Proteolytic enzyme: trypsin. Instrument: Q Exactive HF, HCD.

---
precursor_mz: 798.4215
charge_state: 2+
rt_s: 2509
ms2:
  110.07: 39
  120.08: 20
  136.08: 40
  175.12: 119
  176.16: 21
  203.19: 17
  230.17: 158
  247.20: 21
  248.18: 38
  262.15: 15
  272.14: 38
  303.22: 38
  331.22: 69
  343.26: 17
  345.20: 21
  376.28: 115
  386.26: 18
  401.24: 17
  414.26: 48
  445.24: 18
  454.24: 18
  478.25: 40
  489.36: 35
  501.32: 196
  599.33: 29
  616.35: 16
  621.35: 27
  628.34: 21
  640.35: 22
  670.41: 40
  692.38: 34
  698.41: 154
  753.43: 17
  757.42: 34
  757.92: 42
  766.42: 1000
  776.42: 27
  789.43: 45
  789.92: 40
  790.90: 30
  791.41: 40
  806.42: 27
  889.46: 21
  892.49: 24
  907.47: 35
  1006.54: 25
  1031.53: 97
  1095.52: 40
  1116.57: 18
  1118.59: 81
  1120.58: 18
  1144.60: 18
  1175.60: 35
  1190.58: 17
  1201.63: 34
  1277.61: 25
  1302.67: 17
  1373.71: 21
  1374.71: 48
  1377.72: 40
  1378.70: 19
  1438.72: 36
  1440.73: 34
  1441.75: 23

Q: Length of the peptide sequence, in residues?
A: Number of residues: 11.

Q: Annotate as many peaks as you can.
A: y1 (175.12), y4 (501.32), y5 (616.35), y7 (892.49), y9 (1118.59), b1 (331.22), b2 (478.25), b7 (1095.52), y2-NH3 (272.14), y10-CH4SO (1201.63), b2-CH4SO (414.26), b4-CH4SO (640.35), b7-CH4SO (1031.53), a1 (303.22), prec-CH4SO^2+ (766.42), imm Y (136.08), whole tag (230.17)

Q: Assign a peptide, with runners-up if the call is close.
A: (tmt)-TM(ox)PELYDLVNR (firm, 99%)

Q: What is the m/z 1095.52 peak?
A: The ion observed at m/z 1095.52 is b7. It represents the first 7 residues (TMPELYD), charge 1+.

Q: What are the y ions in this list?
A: y1, y4, y5, y7 and y9.

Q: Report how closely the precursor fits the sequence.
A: m/z calculated: 798.4187. Resulting error: +3.5 ppm.

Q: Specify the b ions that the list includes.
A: b1, b2 and b7.